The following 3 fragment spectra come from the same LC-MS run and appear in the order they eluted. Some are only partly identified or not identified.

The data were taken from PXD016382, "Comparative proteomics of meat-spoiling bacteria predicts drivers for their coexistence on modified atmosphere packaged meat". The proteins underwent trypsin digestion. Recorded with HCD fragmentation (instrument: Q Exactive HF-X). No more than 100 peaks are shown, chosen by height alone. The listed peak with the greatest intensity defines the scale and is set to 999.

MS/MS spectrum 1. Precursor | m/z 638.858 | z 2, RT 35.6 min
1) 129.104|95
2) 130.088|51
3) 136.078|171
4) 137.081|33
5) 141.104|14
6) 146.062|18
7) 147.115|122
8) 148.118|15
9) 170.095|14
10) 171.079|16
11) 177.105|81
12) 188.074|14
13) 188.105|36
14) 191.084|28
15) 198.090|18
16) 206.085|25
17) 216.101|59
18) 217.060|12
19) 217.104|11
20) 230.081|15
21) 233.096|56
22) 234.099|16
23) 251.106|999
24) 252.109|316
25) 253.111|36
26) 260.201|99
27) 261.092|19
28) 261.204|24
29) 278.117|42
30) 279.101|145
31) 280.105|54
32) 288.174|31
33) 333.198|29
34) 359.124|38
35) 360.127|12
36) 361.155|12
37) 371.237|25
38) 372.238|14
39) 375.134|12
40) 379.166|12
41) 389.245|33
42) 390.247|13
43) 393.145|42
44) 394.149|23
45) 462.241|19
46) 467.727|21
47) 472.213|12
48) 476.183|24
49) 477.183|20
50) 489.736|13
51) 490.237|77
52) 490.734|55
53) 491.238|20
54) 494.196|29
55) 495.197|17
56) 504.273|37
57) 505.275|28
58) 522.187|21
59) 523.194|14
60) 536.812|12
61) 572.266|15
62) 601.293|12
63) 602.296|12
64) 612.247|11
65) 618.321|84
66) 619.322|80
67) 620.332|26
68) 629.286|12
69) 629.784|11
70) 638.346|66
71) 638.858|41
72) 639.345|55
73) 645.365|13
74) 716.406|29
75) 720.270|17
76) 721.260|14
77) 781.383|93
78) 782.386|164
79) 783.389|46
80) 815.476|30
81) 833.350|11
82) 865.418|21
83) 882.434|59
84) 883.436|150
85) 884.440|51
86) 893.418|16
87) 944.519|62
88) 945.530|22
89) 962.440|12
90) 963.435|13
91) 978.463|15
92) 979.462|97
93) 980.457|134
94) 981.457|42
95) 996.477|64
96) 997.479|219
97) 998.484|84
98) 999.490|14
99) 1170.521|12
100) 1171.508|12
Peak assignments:
y1: 147.115
y2: 260.201
y6: 645.365
y7: 716.406
y8: 815.476
y9: 944.519
y10^2: 536.812
b2: 333.198
b3: 462.241
y1-18: 129.104
y1-17: 130.088
a1: 177.105
precursor^2: 638.858
y1 iso1: 148.118
y2 iso1: 261.204
y9 iso1: 945.530
Putative peptide: (cam)-FKEVAAAQDIK (tentative, 40%)

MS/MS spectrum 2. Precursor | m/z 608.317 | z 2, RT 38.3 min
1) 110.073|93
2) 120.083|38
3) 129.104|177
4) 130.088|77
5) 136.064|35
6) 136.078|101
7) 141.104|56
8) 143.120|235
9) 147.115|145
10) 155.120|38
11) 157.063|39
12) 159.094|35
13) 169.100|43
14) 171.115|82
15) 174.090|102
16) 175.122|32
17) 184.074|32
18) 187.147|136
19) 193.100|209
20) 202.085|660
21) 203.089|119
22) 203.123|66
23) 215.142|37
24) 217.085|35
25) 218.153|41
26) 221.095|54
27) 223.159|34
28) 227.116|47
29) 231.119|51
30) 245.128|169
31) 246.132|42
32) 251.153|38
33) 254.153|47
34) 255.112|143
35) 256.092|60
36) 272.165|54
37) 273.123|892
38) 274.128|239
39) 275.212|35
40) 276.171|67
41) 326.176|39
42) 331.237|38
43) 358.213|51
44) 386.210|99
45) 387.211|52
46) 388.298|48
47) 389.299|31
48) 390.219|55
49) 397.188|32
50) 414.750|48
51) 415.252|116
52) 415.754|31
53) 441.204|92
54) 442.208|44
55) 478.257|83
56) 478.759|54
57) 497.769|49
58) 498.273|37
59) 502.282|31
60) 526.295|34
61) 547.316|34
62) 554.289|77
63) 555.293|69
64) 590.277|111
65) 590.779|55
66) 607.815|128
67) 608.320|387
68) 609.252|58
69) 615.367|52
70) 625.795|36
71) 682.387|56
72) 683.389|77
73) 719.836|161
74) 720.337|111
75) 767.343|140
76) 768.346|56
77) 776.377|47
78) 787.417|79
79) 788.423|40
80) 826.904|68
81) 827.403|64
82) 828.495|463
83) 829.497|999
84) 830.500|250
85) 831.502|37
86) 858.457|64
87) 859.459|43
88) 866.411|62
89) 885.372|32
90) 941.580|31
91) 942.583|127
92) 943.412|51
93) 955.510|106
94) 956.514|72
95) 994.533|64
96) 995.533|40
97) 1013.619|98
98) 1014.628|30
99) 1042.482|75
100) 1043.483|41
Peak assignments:
y1: 147.115
y2: 218.153
y3: 331.237
y5: 547.316
y9: 994.533
y9^2: 497.769
b2: 221.095
y1-18: 129.104
y1-17: 130.088
a2: 193.100
precursor^2: 607.815
imm. F: 120.083
imm. Y: 136.078
y9^2 iso1: 498.273
precursor^2 iso1: 608.320
y9 iso1: 995.533
Putative peptide: GYGDFKTDLAK selected as M+1 (fair, 80%)

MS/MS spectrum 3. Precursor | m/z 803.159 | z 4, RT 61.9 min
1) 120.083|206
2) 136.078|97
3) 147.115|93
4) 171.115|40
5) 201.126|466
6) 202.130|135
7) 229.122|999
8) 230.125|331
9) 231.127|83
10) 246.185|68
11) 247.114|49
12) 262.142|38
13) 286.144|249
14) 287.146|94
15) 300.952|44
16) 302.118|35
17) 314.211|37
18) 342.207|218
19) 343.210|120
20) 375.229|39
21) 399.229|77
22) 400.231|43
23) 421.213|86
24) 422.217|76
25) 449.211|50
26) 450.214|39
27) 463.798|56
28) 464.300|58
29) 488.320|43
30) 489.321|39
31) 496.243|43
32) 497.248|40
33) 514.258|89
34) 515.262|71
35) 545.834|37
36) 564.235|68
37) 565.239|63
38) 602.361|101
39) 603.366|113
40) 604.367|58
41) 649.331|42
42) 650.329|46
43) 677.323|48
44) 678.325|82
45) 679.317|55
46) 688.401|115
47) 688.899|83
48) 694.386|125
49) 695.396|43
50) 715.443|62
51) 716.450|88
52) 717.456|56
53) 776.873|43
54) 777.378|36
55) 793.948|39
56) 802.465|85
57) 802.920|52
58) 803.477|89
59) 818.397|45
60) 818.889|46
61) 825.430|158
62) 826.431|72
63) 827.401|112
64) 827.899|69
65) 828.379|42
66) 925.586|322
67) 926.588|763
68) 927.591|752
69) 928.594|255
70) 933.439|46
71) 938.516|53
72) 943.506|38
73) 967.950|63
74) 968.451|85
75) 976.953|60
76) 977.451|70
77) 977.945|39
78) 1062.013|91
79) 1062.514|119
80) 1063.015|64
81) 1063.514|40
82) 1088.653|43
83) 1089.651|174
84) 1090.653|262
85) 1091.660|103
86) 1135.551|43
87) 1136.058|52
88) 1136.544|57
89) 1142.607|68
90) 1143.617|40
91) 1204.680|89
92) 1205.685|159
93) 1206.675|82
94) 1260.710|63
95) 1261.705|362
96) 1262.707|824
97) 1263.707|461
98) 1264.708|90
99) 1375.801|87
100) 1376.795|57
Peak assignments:
y1: 147.115
y2: 262.142
y6: 694.386
y7: 825.430
y8: 938.516
y10: 1142.607
b2: 171.115
b13^2: 776.873
b14^2: 827.401
b16^2: 933.439
b17^2: 976.953
b19^2: 1062.013
b20^2: 1135.551
b14-18^2: 818.397
b17-18^2: 967.950
b17-17^2: 968.451
imm. F: 120.083
imm. Y: 136.078
y6 iso1: 695.396
b13^2 iso1: 777.378
y7 iso1: 826.431
b14^2 iso1: 827.899
b17^2 iso1: 977.451
b17^2 iso2: 977.945
b19^2 iso1: 1062.514
b19^2 iso2: 1063.015
b19^2 iso3: 1063.514
b20^2 iso1: 1136.058
y10 iso1: 1143.617
Putative peptide: GLREDEIQTNHQMTPDSIGFIMGYLVDK selected as M+2 (firm, 99%)